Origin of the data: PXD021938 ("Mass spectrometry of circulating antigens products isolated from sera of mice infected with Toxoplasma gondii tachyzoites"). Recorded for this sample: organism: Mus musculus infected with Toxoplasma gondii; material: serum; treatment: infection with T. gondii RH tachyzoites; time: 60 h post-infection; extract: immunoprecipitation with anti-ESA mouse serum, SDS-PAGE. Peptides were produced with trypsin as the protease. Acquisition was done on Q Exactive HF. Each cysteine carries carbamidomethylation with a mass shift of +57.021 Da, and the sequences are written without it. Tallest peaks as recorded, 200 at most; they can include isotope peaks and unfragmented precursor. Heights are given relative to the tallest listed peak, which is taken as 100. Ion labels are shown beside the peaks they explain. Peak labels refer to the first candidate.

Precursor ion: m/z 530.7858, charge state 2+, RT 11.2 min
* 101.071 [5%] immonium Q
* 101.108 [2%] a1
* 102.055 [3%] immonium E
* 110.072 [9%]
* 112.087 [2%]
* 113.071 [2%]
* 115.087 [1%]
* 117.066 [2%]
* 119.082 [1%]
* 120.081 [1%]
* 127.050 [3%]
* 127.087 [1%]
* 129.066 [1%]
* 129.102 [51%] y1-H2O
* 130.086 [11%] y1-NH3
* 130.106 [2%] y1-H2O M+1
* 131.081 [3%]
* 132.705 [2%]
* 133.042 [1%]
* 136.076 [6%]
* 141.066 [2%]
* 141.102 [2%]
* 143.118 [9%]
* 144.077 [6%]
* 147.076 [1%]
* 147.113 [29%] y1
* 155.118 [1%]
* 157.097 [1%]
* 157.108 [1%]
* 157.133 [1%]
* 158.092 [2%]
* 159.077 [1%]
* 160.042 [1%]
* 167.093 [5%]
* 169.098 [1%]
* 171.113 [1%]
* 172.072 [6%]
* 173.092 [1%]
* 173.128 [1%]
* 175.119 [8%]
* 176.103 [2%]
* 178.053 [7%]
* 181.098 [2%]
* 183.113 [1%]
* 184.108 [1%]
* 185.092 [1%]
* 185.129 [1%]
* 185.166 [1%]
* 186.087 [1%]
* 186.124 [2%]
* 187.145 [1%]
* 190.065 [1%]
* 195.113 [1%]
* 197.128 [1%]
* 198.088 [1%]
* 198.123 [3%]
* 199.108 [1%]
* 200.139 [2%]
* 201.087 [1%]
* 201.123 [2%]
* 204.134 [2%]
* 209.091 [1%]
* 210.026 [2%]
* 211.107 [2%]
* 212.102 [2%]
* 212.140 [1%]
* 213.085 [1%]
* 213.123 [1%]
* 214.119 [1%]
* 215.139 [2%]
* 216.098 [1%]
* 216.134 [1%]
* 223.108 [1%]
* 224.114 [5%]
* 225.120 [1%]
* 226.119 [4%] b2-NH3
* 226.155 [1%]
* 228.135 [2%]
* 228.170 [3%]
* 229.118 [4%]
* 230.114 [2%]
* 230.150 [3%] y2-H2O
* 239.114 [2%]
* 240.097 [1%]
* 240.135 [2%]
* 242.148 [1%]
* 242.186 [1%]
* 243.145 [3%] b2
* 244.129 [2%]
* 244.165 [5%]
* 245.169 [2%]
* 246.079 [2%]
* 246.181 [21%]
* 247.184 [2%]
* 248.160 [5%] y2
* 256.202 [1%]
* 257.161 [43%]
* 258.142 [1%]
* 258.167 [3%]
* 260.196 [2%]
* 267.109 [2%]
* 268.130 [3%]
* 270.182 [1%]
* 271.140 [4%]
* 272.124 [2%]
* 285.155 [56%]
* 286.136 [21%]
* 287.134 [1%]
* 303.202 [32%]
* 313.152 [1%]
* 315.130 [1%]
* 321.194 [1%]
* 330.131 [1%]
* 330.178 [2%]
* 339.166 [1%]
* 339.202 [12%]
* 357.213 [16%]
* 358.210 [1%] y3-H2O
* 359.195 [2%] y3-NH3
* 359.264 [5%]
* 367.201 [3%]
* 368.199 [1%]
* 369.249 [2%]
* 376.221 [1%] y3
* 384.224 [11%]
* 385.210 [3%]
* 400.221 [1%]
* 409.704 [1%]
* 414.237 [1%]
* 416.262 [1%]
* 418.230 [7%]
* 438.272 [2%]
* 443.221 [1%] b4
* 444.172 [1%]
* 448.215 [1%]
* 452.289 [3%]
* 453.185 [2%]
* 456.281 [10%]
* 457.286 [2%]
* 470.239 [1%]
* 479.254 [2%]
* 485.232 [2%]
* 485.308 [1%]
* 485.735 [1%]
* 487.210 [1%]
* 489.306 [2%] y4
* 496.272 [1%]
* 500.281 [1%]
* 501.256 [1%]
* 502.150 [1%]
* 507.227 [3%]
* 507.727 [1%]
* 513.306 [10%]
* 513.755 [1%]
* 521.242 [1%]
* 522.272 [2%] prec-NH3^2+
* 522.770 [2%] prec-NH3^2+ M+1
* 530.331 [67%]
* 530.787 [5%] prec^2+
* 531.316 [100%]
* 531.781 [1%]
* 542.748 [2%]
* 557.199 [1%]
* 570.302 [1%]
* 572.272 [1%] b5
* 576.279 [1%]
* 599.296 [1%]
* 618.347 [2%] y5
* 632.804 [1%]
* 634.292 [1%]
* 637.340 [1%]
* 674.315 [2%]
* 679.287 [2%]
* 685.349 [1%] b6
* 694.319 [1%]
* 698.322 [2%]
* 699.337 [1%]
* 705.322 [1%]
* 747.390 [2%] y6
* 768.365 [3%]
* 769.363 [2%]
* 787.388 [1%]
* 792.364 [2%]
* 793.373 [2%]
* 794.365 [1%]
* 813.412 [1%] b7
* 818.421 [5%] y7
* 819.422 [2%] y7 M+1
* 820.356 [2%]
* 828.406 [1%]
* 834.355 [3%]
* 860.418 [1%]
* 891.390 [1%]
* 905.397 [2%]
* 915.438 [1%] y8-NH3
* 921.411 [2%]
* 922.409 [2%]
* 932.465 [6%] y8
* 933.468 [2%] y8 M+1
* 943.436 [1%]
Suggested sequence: KNAEELQTK
ID confidence: high
Chemical formula: C44H77N13O17
Monoisotopic mass: 1059.5560 Da
Explained intensity: 18%
Cleavages seen: 8 of 8
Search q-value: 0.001
Precursor neutral mass: 1059.557 Da
Order not shown by the fragments: none